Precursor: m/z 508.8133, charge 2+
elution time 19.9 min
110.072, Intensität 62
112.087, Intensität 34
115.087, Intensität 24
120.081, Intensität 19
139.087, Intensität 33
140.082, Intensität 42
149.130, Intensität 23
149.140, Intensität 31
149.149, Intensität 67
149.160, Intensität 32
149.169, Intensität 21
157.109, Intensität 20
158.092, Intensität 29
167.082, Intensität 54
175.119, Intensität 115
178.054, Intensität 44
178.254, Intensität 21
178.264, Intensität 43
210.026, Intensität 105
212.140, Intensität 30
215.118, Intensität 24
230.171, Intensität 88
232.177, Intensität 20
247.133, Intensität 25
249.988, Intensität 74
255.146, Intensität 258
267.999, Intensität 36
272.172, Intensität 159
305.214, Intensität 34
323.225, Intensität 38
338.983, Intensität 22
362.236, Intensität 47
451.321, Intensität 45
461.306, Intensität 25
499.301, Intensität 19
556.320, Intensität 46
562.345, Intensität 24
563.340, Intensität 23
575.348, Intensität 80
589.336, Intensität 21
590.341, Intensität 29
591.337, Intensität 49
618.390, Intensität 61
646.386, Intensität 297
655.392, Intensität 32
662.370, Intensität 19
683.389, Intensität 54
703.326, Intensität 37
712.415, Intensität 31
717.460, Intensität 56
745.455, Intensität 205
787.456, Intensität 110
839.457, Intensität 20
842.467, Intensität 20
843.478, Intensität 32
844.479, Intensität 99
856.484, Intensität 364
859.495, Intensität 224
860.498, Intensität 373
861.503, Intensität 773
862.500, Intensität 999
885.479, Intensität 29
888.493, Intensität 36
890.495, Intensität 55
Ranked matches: {"[TMTpro]-GVGGAVPR": "99%"}
Modified residues: a TMTpro tag on the N-terminus; Elemental formula: C38[13C]7H78N12[15N]2O12; Monoisotopic mass: 1015.6099 Da; Bonds covered: 7 of 7; Source protein: Solute carrier family 25 member 34 (Slc25a34, A2ADF7); Neutral mass: 1015.612 Da; Order taken from the database: none
Interpreted peaks: immonium R-NH3 112.087, y1-H2O 157.109, y1-NH3 158.092, y1 175.119, y2-NH3 255.146, y2 272.172, whole tag 305.214, b1 362.236, b2 461.306, y5 499.301, y6 556.320, b4 575.348, a5 618.390, b5 646.386, y7 655.392, a6 717.460, b6 745.455

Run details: Origin (species): Mus musculus. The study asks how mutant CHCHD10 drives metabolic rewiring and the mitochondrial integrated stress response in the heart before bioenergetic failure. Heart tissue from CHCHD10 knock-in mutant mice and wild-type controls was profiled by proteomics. Sample conditions: material: heart. Proteins were subjected to digestion with trypsin. For these measurements the instrument was Orbitrap Fusion Lumos and fragmentation was done by HCD.